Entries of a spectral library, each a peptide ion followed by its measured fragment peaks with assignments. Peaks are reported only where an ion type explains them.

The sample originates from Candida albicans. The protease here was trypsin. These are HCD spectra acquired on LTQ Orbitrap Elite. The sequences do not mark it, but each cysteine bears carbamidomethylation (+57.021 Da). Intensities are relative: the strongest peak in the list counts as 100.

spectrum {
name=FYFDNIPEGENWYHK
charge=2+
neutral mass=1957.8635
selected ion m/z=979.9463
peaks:
110.072:29.82 immonium H
120.082:75.61 immonium F
129.103:19.28 y1-H2O
130.087:8.20 y1-NH3
136.076:56.69 immonium Y
147.114:15.42 y1
228.136:8.27 internal NI
230.079:9.63 internal DN
263.105:12.24 internal FD
266.162:8.39 y2-H2O
283.146:58.47 a2
284.174:14.22 y2
301.132:10.70 internal NW
311.141:35.16 b2
377.148:29.88 internal FDN
490.233:9.53 internal FDNI
687.275:9.92 b5
713.290:11.09 internal PEGENW
747.361:9.40 y5
800.375:8.49 b6
933.432:9.95 y7
1141.507:10.68 y9-H2O
1159.523:100.00 y9
}
Probability: 99%

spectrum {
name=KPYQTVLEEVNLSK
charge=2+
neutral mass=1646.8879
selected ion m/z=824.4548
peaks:
102.056:14.27 immonium E
129.103:100.00 y1-H2O
130.087:21.50 y1-NH3
136.076:13.65 immonium Y
147.114:47.84 y1
226.156:29.61 b2
233.129:16.52 internal PY-CO
234.146:62.86 y2
261.125:13.91 internal PY
347.231:20.69 y3
371.209:23.71 b3-H2O
389.184:17.10 internal PYQ
461.275:23.34 y4
717.398:14.81 b6
815.948:30.71 prec-NH3^2+
818.432:13.48 y7
931.514:24.43 y8
959.526:13.64 b8
1088.569:27.97 b9
1131.636:18.66 y10
1187.640:13.54 b10
1301.681:19.23 b11
}
Probability: 99%

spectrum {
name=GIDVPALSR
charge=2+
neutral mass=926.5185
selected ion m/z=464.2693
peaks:
143.119:86.38 a2
169.098:12.87 internal PA
171.114:44.82 b2
175.120:18.79 y1
201.124:5.93 internal LS
272.168:11.30 y5^2+
282.182:6.29 internal PAL
286.141:61.28 b3
526.303:8.11 y5-NH3
543.328:100.00 y5
642.397:16.81 y6
757.424:31.03 y7
}
Probability: 99%

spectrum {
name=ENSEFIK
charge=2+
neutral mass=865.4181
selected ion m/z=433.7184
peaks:
102.056:31.54 a1
120.082:100.00 immonium F
129.103:53.56 y1-H2O
130.087:63.45 y1-NH3
147.113:87.02 y1
199.072:15.91 internal SE-H2O
217.082:18.02 internal SE
226.083:19.42 b2-H2O
233.166:25.03 internal FI-CO
260.198:28.50 y2
261.161:10.06 internal FI
313.116:14.31 b3-H2O
364.152:17.43 internal SEF
407.267:20.53 y3
623.343:18.19 y5
}
Probability: 98%